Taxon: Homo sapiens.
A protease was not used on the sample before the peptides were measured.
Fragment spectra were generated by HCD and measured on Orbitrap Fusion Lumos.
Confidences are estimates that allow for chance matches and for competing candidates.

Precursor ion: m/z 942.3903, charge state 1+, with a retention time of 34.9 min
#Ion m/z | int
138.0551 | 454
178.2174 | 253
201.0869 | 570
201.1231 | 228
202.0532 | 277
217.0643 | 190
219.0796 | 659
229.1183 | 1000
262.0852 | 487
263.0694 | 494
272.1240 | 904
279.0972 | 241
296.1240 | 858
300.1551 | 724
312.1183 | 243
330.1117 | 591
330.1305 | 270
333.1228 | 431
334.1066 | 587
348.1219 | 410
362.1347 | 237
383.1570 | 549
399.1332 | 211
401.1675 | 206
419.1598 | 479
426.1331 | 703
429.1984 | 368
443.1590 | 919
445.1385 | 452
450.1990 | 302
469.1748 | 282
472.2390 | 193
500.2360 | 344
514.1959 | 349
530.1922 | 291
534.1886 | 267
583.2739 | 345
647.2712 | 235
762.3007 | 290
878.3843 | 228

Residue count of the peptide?
Number of residues: 8.

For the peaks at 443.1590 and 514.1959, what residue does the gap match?
The gap amounts to 71.0369; the matching residue is alanine (A) at residue mass 71.0371.

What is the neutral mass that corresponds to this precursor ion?
941.383 Da, where the mass equals 1 times (m/z − 1.00728).

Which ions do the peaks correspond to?
296.12: y2, 443.16: y3, 514.20: y4, 229.12: b2, 300.16: b3, 429.20: b4, 500.24: b5, 647.27: b6, 450.20: y4-CH4SO, 583.27: b6-CH4SO, 201.12: a2, 472.24: a5, 878.38: prec-CH4SO, 272.12: internal AEA, 312.12: internal EAE-H2O, 330.11: internal EAM(ox)-H2O, 330.13: internal EAE, 333.12: internal AM(ox)N, 348.12: internal EAM(ox), 401.17: internal EAEA, 419.16: internal AEAM(ox)

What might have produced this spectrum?
VEAEAM(ox)NY
Confidence: 99%

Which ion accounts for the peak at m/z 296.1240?
m/z 296.1240 corresponds to y2, i.e. the last 2 residues (NY), charge 1+.